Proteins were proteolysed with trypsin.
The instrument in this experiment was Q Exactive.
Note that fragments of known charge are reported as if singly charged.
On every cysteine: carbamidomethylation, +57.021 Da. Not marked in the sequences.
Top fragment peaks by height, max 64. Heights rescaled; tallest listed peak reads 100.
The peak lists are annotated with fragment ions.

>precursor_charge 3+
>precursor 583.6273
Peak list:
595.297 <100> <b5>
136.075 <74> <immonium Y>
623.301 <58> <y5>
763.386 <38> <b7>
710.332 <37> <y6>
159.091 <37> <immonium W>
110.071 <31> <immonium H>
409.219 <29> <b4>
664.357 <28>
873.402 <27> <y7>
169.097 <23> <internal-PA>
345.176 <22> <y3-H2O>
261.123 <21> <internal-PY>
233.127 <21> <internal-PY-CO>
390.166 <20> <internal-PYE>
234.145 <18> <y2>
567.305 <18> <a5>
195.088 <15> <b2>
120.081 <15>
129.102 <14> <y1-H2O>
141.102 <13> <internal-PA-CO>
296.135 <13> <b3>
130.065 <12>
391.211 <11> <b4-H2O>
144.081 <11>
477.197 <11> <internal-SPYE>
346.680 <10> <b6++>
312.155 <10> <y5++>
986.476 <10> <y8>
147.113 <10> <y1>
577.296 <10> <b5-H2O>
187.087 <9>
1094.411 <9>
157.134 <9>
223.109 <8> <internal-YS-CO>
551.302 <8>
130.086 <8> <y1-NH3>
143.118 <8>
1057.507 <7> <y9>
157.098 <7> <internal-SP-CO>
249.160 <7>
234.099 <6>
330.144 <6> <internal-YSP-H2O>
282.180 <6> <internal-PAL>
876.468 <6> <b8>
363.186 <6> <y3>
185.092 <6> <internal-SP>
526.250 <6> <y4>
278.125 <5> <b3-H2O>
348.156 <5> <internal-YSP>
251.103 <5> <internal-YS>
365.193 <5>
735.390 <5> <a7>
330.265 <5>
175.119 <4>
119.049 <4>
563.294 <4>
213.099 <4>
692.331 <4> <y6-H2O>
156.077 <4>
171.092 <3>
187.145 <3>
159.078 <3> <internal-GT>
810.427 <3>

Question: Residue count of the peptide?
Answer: Peptide length = 15 residues.

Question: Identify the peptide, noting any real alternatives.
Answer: {"HGTLWPALYSPYESK": "almost certain"}

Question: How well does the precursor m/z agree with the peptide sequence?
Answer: With a calculated m/z of 583.6263, the error comes to +1.8 ppm.

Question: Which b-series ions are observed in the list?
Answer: b2, b3, b4, b5, b6, b7 and b8.

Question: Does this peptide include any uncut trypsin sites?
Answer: Count: 0.

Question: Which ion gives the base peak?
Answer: The annotation at m/z 595.297 is b5, which stands for the first 5 residues (HGTLW), charge 1+.